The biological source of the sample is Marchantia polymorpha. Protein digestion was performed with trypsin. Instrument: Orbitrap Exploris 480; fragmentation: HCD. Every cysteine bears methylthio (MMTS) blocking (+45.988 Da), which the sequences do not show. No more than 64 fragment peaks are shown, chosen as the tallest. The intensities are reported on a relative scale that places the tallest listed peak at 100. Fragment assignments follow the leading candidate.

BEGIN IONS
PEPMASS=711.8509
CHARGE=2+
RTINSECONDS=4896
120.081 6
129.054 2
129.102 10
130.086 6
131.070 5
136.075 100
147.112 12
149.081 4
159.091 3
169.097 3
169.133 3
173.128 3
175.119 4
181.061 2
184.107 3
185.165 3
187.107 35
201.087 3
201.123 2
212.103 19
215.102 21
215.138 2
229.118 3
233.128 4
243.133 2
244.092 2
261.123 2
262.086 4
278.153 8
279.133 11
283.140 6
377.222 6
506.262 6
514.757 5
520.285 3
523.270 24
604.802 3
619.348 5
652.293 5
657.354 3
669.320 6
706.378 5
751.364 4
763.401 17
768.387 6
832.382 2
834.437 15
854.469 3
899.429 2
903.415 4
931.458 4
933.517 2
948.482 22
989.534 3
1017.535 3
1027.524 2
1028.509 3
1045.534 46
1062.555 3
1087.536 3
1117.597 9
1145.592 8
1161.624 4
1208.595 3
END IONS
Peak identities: {"147.112": "y1 +K", "278.153": "y2 +M", "377.222": "y3 +V", "506.262": "y4 +E", "619.348": "y5 +L", "706.378": "y6 +S", "763.401": "y7 +G", "834.437": "y8 +A", "948.482": "y9 +N", "1045.534": "y10 +P", "523.270": "y10++", "1208.595": "y11 +Y", "604.802": "y11++", "215.102": "b2 +DV", "129.102": "y1-H2O", "130.086": "y1-NH3", "261.123": "y2-NH3", "931.458": "y9-NH3", "1027.524": "y10-H2O", "1028.509": "y10-NH3", "514.757": "y10-NH3++", "899.429": "b9-H2O", "187.107": "a2", "173.128": "int SL-CO", "184.107": "int PN-CO", "201.123": "int SL", "212.103": "int PN", "215.138": "int LE-CO", "229.118": "int EV", "243.133": "int LE", "283.140": "int PNA", "136.075": "immonium Y"}
Top candidate: DVYPNAGSLEVMK [99%]
Mods: none
Molecular formula: C62H99N15O21S
Theoretical neutral mass: 1421.6861 Da
Share of listed intensity explained: 75%
Protein match: peptidylprolyl isomerase (AXG93_3506s1310, A0A176VLL2)
Measured neutral mass: 1421.687 Da
Residues whose order the peaks leave open: D1-V2